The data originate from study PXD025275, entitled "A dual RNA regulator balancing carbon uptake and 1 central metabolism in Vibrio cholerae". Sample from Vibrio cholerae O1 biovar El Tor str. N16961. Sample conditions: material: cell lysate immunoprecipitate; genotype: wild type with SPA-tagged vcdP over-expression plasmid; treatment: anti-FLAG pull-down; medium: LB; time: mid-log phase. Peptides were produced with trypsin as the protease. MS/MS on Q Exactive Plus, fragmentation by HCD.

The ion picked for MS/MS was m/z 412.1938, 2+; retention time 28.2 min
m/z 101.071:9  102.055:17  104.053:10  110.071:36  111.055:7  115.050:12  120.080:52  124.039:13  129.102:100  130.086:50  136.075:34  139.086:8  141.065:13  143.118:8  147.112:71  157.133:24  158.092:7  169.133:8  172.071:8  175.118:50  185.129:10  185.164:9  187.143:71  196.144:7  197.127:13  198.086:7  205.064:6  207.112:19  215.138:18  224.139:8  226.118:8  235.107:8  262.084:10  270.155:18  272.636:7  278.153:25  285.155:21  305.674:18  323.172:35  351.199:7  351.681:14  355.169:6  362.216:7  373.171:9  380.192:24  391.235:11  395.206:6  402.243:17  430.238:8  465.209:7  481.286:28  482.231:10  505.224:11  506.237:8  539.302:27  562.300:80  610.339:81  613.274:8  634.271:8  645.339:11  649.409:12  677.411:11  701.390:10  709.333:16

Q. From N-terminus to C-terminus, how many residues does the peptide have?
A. Residues: 8.

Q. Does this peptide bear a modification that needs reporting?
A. Yes. On the peptide: oxidation on M3.

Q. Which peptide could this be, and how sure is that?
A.
#1 GGM(ox)GNLMK (0.99)

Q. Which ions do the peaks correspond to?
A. M immonium (104.053); b_2 (115.050); y_1-H2O (129.102); y_1-NH3 (130.086); y_1 (147.112); b_3-CH4SO (198.086); b_3 (262.084); y_2 (278.153); int. GNL (285.155); y_6-CH4SO 2+ (323.172); y_6 2+ (355.169); parent-CH4SO 2+ (380.192); y_3 (391.235); b_6-CH4SO (482.231); y_5 (562.300); b_7-CH4SO (613.274); y_6-CH4SO (645.339); y_6 (709.333)

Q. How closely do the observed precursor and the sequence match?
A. That is an error of +0.3 ppm, since the calculated m/z is 412.1937.

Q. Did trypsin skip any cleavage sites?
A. Count: 0.

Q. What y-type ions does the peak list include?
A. y1, y2, y3, y5 and y6.